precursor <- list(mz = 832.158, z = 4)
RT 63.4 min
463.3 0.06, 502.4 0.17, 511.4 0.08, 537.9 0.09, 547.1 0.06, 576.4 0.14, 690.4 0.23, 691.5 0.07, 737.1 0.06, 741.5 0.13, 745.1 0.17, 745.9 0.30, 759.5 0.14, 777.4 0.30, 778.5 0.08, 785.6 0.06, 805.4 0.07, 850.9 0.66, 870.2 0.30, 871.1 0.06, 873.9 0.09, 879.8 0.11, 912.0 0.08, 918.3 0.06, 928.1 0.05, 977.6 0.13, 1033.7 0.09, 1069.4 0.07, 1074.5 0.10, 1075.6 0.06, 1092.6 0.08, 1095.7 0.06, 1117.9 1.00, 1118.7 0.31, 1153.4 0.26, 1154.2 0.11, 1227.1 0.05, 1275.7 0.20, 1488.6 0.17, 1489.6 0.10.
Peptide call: (itraq8)-SAINSPM(ox)APALVDIHPEDTQLEENEER
Reliability: 99%
Modifications: an iTRAQ 8-plex tag on the N-terminus and oxidation on M7 | Elemental formula: C133[13C]7H225N38[15N]O52S | Share of listed intensity explained: 70%
Peak identities:
| m/z | ion |
|---|---|
| 463.3 | b(2) |
| 511.4 | b(7)^2+ |
| 576.4 | b(3) |
| 690.4 | b(4) |
| 691.5 | b(4) 13C |
| 737.1 | b(12)^2+ |
| 745.1 | y(12)^2+ |
| 759.5 | b(5)-18 |
| 777.4 | b(5) |
| 778.5 | b(5) 13C |
| 785.6 | b(13)-18^2+ |
| 805.4 | y(6) |
| 850.9 | b(14)^2+ |
| 870.2 | y(14)^2+ |
| 879.8 | y(23)^3+ |
| 918.3 | y(7) |
| 1033.7 | y(17)^2+ |
| 1069.4 | y(18)^2+ |
| 1074.5 | b(8)-18 |
| 1092.6 | b(8) |
| 1117.9 | y(19)^2+ |
| 1153.4 | y(20)^2+ |
| 1488.6 | y(12) |
| 1489.6 | y(12) 13C |

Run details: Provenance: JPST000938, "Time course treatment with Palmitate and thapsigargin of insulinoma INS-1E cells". Organism(s): Rattus rattus. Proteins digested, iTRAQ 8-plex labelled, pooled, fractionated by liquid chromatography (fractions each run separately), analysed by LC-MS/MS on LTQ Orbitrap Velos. Digestion enzyme: trypsin. Spectra from LTQ Orbitrap Velos, fragmentation method CID. Low-resolution MS/MS; allow 0.5 m/z on fragment masses.